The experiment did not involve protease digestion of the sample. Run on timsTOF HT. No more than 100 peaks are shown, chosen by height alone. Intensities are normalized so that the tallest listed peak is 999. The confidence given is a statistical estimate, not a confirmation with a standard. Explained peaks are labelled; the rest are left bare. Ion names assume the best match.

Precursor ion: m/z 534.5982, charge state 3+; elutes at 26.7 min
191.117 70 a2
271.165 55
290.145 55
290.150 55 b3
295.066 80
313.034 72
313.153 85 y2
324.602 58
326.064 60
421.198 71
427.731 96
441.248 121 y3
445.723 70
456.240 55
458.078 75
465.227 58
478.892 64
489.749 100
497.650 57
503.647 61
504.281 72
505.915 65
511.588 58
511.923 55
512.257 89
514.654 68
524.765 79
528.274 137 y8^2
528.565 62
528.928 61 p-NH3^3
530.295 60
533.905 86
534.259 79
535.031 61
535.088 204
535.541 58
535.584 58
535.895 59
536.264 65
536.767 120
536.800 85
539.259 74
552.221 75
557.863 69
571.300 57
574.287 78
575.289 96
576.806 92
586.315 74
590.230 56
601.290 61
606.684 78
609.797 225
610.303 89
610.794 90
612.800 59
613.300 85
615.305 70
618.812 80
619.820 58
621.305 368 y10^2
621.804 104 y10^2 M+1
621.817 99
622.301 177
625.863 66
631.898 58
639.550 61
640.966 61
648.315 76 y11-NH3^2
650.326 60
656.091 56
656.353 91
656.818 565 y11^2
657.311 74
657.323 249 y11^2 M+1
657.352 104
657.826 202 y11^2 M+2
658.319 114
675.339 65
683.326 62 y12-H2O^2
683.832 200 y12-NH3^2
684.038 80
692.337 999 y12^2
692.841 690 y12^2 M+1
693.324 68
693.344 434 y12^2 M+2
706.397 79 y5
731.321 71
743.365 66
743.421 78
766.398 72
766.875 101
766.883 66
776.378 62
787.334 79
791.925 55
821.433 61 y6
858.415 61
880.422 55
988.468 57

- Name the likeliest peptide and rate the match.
  AFAAADSFDHKKFF [confident, 99%]

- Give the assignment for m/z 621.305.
  That's y10^2 at m/z 621.305, in other words the last 10 residues (ADSFDHKKFF), charge 2+.

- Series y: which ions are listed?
  y2, y3, y5, y6, y8, y10, y11 and y12.

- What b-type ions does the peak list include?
  b3.